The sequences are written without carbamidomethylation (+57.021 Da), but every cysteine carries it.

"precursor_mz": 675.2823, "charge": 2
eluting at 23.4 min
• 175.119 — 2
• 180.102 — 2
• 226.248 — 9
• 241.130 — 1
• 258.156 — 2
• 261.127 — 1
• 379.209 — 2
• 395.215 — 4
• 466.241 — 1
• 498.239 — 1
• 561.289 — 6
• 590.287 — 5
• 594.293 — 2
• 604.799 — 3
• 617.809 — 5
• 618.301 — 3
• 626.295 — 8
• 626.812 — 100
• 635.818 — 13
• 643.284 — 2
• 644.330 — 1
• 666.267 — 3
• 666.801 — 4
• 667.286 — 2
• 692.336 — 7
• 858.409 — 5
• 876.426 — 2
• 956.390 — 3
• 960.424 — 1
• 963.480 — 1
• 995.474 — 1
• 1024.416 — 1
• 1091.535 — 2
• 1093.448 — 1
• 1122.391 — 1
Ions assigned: 175.119: y1 +R; 379.209: y3 +FG; 1122.391: y9; 1024.416: y9-H3PO4; 626.295: prec-H3PO4^2; 643.284: prec-CH4SO^2; 666.267: prec-H2O^2
Proposed peptides:
  VKDM[Oxidation]S[Phospho]QADFGR, 90%
Elemental formula: C52H85N16O22PS | Theoretical neutral mass: 1348.5483 Da | Bonds covered: 3 of 10 | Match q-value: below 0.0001 | Neutral mass: 1348.550 Da | Stretches of unproven order: V1-K2, D3-D8, F9-G10

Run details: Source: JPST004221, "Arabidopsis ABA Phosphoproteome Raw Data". Biological source: Arabidopsis thaliana. Phosphopeptides enriched by HAMMOC (hydroxy acid-modified metal oxide chromatography); label-free quantification by data-dependent acquisition on a Q Exactive. Proteolytic enzyme: trypsin. Fragment spectra were generated by HCD and measured on Q Exactive.